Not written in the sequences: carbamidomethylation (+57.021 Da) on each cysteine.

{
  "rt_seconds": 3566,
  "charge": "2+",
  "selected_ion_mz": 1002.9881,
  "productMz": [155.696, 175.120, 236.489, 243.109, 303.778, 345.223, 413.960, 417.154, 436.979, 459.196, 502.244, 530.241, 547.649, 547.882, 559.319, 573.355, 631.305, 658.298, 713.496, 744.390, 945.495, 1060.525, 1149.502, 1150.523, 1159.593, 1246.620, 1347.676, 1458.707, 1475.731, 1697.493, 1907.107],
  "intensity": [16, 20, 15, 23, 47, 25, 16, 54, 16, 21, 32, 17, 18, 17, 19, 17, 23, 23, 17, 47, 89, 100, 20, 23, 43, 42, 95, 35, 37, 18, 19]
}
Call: ACGGAIQTSVN(+0.98)GLTDDVLGR
How sure: almost certain
Modifications: deamidation on N11
Formula: C81H137N25O32S
Calculated mass: 2003.9582 Da
Precursor error: +1.7 ppm
Backbone bonds with an ion: 10 of 19
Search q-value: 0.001
Annotation: 175.120 -> y1, 345.223 -> y3, 417.154 -> b5, 502.244 -> a6, 530.241 -> b6, 559.319 -> y5, 658.298 -> b7, 945.495 -> y9, 1060.525 -> y10, 1159.593 -> y11, 1246.620 -> y12, 1347.676 -> y13, 1458.707 -> y14-17, 1475.731 -> y14

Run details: Sample from Actinia fragacea. Protease used: trypsin. Spectra were acquired on Q Exactive HF.